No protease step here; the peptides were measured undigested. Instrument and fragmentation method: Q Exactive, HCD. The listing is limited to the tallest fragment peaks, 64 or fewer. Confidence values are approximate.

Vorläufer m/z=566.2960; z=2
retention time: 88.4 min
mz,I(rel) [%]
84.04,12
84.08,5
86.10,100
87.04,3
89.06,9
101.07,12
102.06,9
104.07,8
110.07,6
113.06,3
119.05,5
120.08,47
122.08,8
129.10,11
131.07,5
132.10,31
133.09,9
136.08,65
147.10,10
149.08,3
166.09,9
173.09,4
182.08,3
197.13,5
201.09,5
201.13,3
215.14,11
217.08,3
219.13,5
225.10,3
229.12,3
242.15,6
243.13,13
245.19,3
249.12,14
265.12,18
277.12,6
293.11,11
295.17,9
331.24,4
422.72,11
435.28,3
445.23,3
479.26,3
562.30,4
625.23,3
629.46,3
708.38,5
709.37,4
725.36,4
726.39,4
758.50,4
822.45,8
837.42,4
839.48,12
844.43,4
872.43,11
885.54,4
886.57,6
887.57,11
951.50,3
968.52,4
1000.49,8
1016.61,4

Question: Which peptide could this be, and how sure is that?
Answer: YELRYFQI, 99%

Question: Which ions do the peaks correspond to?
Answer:
imm. E-H2O 84.04
imm. L/I 86.10
imm. Q 101.07
imm. E 102.06
imm. F 120.08
y1 132.10
imm. Y 136.08
y2-H2O 242.15
y2-NH3 243.13
a2 265.12
b2 293.11
b4 562.30
y5-NH3 709.37
b5 725.36
y5 726.39
y6-NH3 822.45
y6 839.48
a6 844.43
b6 872.43
y7-NH3 951.50
y7 968.52
b7 1000.49

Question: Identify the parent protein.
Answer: Large ribosomal subunit protein eL22 (RPL22, P35268), residues 110 to 117 (other genes whose proteins hold it: 1).

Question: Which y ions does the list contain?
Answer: y1, y5, y6 and y7.

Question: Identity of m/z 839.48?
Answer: The peak at m/z 839.48 is the ion y6, which here means the last 6 residues (LRYFQI), charge 1+.